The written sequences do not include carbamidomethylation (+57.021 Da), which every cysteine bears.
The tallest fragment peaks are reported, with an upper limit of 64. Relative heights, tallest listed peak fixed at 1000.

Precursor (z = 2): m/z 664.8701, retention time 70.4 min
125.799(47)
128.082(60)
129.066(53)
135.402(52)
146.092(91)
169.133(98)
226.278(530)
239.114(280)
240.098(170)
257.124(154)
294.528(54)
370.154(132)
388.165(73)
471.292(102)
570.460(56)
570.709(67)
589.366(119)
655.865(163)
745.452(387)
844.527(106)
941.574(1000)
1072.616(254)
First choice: QQMPVGVTVTLR, probability 90%
Elemental formula: C57H101N17O17S | Calculated mass: 1327.7282 Da | Share of listed intensity explained: 73% | Bonds covered: 5 of 11 | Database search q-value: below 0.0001 | Organism: Chlamydomonas reinhardtii | Precursor neutral mass: 1327.726 Da | Order not fixed by the main ion series: G6-V7, T8-R12
Assignments: 589.366 is y5, 745.452 is y7, 844.527 is y8, 941.574 is y9, 471.292 is y9(2+), 1072.616 is y10, 257.124 is b2, 388.165 is b3, 239.114 is b2-H2O, 240.098 is b2-NH3, 370.154 is b3-H2O, 655.865 is precursor-H2O(2+)

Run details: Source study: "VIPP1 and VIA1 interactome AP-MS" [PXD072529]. Organisms in this study: Synechocystis sp. PCC 6803 and Chlamydomonas reinhardtii. Experimental condition: extract: co-immunoprecipitation eluate, in-gel trypsin digest. The enzyme used for digestion was trypsin. Frag. method: HCD.